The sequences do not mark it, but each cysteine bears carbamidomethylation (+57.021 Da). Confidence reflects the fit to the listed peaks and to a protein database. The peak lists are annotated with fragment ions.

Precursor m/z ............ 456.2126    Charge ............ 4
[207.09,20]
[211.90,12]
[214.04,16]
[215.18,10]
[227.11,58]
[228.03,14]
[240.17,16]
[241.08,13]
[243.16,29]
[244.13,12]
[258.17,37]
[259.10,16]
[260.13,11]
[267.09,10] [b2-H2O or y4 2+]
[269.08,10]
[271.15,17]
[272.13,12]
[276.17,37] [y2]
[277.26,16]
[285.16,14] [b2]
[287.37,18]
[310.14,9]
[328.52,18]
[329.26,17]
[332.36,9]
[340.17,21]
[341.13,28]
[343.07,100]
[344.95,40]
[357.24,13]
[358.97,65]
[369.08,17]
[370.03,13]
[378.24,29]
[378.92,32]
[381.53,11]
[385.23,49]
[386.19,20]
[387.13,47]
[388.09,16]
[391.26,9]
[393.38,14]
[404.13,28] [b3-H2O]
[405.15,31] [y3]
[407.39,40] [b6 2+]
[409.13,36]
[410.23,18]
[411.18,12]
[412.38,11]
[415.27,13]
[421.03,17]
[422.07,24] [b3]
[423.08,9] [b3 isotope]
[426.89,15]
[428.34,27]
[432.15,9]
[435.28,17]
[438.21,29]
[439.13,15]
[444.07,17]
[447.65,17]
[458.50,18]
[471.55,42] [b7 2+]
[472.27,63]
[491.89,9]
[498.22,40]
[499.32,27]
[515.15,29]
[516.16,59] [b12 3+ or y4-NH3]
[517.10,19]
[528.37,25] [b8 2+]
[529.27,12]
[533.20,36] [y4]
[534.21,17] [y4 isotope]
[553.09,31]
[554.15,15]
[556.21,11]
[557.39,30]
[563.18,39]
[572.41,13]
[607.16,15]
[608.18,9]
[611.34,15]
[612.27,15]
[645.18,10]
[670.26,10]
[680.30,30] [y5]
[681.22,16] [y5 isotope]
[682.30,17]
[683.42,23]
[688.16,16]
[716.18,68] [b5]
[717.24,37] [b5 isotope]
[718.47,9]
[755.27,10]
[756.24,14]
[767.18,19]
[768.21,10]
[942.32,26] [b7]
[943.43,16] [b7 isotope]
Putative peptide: HFHMYPELSFQEEK - 99%
Elemental formula: C84H116N20O24S; Mass error: +1.1 ppm; Share of listed intensity explained: 25%; Cleavages seen: 10 of 13; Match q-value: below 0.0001; Protein: Putative amidohydrolase YhaA (yhaA, O07598); Neutral mass: 1820.821 Da; Order taken from the database: H1-F2, M4-Y5, E13-K14

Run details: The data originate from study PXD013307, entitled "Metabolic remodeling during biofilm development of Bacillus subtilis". The specimen is from Bacillus subtilis subsp. subtilis NCIB 3610 = ATCC 6051 = DSM 10. Sample conditions: strain: NCIB 3610; material: pellicle biofilm cells; time: 28 h. Cleaved with trypsin. Precursor fragmentation: HCD. Fragment m/z values are accurate only to about 0.5.